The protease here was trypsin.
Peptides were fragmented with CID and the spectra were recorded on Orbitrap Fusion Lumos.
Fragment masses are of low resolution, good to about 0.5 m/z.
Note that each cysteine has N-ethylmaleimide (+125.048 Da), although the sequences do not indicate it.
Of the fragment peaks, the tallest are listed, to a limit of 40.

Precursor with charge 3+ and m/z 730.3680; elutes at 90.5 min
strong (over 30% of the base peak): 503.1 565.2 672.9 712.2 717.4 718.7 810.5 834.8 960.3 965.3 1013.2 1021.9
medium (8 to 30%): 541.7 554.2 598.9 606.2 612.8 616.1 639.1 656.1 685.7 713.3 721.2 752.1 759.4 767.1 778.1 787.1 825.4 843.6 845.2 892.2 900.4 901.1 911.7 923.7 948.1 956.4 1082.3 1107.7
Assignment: MGHVTILTNDFDQTINEIK 0.99
Mods: none
Chemical formula: C95H153N25O32S
Theoretical neutral mass: 2188.0834 Da
Mass error: -0.6 ppm
Matched intensity: 58%
Bond coverage: 11 of 18
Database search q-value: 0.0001
Labelled peaks: 1021.9 = b18^2; 503.1 = y4; 834.8 = b15-H2O^2; 717.4 = y6; 965.3 = b17^2; 672.9 = b12^2; 960.3 = y8; 541.7 = b10^2; 616.1 = y5; 843.6 = b15^2; 606.2 = b11-H2O^2; 787.1 = b14^2; 956.4 = b17-H2O^2; 1082.3 = b10; 752.1 = b7; 845.2 = y7; 639.1 = b6; 901.1 = b16^2; 554.2 = y9^2; 778.1 = b14-H2O^2